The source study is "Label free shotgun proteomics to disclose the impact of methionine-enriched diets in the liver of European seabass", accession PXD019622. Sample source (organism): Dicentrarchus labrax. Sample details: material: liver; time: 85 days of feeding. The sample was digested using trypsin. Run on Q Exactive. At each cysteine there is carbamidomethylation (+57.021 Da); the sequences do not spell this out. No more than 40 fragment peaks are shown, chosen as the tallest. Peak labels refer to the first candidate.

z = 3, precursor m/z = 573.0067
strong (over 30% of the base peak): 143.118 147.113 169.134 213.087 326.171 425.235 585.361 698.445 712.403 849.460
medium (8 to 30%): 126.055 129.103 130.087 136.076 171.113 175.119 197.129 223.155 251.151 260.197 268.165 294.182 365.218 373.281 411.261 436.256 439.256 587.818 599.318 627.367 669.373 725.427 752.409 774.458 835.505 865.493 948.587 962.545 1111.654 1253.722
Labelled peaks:
mz,ion
147.11,y1
260.20,y2
373.28,y3
585.36,y5
698.45,y6
835.51,y7
948.59,y8
1111.65,y9
1253.72,y11
627.37,y11²⁺
725.43,y13²⁺
171.11,b2
268.17,b3
365.22,b4
129.10,y1-H2O
130.09,y1-NH3
143.12,a2
169.13,internal-PV-CO
197.13,internal-PV
213.09,internal-PD
223.16,internal-LH-CO
251.15,internal-LH
294.18,internal-PPV
326.17,internal-IPD
436.26,internal-PPVAA
439.26,internal-IPDI
599.32,internal-PPVAAY
136.08,immonium Y
Peptide: GLPPVAAYLHIPDIIK
Confidence: near certain, 99%
Runners-up: none in contention
Mods: none | Formula: C83H133N19O20 | Calculated mass: 1715.9974 Da | Error: +0.5 ppm | Explained intensity: 75% | Bonds covered: 12 of 15 | Species: Dicentrarchus labrax | Residues whose order the peaks leave open: G1-L2, P12-D13